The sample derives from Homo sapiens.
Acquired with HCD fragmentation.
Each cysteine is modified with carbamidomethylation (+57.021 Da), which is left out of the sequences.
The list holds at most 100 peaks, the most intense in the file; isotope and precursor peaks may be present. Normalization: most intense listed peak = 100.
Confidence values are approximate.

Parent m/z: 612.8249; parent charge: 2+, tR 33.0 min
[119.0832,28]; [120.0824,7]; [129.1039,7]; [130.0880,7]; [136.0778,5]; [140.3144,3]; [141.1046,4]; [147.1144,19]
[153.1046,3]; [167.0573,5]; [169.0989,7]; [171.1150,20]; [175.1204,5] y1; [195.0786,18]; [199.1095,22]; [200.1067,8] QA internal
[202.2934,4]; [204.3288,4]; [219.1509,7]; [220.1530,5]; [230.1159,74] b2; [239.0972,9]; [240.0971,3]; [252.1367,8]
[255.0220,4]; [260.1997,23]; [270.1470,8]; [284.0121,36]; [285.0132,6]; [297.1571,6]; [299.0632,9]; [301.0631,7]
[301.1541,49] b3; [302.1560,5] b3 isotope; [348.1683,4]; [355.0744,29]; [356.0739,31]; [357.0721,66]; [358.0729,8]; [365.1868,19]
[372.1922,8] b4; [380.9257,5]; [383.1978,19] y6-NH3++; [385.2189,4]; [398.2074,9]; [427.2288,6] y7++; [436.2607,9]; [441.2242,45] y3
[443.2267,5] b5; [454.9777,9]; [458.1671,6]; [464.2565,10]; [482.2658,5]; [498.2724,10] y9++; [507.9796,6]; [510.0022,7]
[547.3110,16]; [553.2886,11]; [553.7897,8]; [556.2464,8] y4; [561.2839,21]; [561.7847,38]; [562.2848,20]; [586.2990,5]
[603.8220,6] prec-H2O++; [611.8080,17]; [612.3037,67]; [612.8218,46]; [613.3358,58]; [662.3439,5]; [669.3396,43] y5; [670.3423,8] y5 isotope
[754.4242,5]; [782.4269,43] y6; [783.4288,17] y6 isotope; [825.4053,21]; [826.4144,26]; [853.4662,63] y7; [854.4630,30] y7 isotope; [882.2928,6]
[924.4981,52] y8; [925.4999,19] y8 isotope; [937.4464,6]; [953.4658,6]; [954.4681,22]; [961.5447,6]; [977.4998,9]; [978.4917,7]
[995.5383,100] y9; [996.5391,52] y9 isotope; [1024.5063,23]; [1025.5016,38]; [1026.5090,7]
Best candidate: TQAAAIIDHER
Estimated probability: 99%
Could also be: none found
Mods: none
Chemical formula: C51H85N17O18
Calculated mass: 1223.6258 Da
Mass error: +7.7 ppm
Share of listed intensity explained: 40%
Protein: Serine/threonine-protein kinase MRCK alpha (CDC42BPA, Q5VT25)
Position in protein: 1230-1240